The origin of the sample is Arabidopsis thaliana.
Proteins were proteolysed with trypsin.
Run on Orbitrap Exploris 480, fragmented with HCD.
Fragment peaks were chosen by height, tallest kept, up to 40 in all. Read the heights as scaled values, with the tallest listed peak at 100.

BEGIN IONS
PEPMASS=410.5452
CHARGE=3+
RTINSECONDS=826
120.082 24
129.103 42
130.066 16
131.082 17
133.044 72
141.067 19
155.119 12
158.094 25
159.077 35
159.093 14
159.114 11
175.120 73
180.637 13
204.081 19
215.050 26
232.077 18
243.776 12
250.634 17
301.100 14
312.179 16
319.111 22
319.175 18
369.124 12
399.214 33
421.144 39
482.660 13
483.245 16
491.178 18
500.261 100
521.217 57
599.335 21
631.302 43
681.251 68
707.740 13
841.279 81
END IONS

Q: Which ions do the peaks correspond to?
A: b3-H2O^2+ (120.08), y1-NH3 (158.09), imm. W (159.09), y1 (175.12), b5^2+ (250.63), y2 (312.18), y3 (399.21), b5-NH3 (483.25), b5 (500.26), b6 (599.34), y5 (631.30)

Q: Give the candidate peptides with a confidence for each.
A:
  KAGWGVMTSHR	high, 99%

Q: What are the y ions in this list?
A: y1, y2, y3 and y5.

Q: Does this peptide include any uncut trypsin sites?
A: After K1; 1 in total.